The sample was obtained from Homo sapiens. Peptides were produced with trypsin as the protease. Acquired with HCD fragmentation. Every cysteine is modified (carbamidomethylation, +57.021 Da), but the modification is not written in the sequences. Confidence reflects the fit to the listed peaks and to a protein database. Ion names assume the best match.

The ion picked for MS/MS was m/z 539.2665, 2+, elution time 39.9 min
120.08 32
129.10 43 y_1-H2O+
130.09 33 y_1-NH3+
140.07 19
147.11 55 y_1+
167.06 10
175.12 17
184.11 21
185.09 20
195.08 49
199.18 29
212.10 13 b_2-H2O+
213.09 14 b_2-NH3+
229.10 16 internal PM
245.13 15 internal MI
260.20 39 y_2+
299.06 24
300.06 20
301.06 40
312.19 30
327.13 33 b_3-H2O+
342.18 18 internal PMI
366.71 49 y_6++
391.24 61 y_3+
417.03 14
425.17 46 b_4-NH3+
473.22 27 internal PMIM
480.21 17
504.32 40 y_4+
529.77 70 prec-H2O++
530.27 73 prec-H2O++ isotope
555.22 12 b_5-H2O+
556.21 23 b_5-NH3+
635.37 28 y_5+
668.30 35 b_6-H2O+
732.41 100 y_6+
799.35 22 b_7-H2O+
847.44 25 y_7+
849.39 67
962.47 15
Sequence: QTDPMIMLK picked at isotope +1 (probable)
Elemental formula: C46H81N11O14S2 | Explained intensity: 68% | Bond coverage: 7 of 8 | From protein: WD40 repeat-containing protein SMU1 (SMU1, Q2TAY7) | Protein positions: 99-107 | Neutral mass: 1076.518 Da (M+1 peak) | Order taken from the database: Q1-T2